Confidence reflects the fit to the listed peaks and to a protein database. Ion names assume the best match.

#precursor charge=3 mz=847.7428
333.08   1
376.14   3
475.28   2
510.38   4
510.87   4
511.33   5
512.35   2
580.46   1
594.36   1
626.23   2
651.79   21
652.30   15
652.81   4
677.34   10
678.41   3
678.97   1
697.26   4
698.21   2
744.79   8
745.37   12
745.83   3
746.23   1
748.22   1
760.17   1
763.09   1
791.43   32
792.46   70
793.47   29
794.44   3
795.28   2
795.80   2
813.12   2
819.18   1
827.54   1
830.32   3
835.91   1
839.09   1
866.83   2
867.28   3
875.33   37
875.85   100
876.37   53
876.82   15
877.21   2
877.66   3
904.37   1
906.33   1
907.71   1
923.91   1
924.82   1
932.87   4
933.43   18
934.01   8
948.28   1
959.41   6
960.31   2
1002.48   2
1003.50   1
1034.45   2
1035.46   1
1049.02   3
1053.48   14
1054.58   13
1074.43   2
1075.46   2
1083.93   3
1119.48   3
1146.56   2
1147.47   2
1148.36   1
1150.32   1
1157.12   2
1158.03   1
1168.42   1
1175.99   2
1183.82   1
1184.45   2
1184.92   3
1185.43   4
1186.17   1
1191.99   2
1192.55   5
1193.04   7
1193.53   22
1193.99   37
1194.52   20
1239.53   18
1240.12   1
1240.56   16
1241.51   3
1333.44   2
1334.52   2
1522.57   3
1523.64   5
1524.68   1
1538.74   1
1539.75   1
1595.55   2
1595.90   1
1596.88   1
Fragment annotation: 791.43 = y9; 1053.48 = y11 +FD; 1239.53 = y13 +AD; 1522.57 = y16 +PAD; 875.33 = y18++ +AR; 932.87 = y19++ +D; 1034.45 = y21++ +SD; 1083.93 = y22++ +V; 376.14 = b1 +(+304.21)-A; 677.34 = b4 +VSD; 792.46 = b5 +D; 510.38 = b7++ +AR; 651.79 = b10++ +PAD; 744.79 = b12++ +AD; 876.37 = b14++ +FD; 678.41 = b4 13C; 793.47 = b5 13C
Match: (+304.21)-AVSDDARPADADFDGSGGSLSAR [0.99]
Formula: C98[13C]7H166N30[15N]2O41 | Calculated mass: 2540.2064 Da | Precursor mass error: +0.1 ppm | Share of listed intensity explained: 42% | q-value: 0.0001 | Protein match: Acylhydrolase (KY5_6656c, A0A291QJN2) | Species: Streptomyces formicae | Measured neutral mass: 2540.207 Da

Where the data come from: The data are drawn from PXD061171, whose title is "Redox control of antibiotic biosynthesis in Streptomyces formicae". The sample under study is from Streptomyces formicae. Experimental condition: material: whole-cell biomass; medium: SFM agar; time: 5 days growth. Proteins were proteolysed with trypsin. Recorded with CID fragmentation (instrument: Orbitrap Eclipse). Fragment masses are of low resolution, good to about 0.5 m/z.